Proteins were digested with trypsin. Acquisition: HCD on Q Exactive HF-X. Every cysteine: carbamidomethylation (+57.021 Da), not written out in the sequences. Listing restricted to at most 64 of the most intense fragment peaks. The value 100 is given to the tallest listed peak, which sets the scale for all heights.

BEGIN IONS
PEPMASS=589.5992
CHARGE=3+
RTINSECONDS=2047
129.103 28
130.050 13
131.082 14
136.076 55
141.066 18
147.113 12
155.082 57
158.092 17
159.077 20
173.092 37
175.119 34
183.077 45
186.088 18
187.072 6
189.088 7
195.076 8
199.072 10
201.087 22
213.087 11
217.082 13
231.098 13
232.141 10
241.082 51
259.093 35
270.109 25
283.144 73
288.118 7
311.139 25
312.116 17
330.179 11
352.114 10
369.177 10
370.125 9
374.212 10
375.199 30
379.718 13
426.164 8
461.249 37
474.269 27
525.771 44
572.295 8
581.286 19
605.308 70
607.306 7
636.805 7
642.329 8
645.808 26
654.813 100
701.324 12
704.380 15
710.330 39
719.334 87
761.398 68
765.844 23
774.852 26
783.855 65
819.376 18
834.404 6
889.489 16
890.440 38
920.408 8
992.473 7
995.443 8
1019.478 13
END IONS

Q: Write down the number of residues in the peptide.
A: 14 residues.

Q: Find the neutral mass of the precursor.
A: 1765.776 Da [(m/z − 1.00728) × 3].

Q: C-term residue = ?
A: R = arginine.

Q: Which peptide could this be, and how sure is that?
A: EAEEEEEYVREQAR (prob. 99%)

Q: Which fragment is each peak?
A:
136.08  immonium Y
158.09  y1-NH3
173.09  a2
175.12  y1
183.08  b2-H2O
201.09  b2
231.10  internal EE-CO
241.08  internal EE-H2O
259.09  internal EE
312.12  b3-H2O
374.21  y3
379.72  y6++
461.25  y7++
525.77  y8++
581.29  y9-H2O++
642.33  y5-NH3
645.81  y10-H2O++
654.81  y10++
710.33  y11-H2O++
719.33  y11++
774.85  y12-H2O++
783.86  y12++
819.38  y13++
Likely interfering peptide: ASEEGVMVAER, 2+, precursor 589.28. Ions: b2 159.08, b3 288.12, y3 375.20, y4 474.27, y5 605.31, y6 704.38, y7 761.40, y8 890.44, y9 1019.48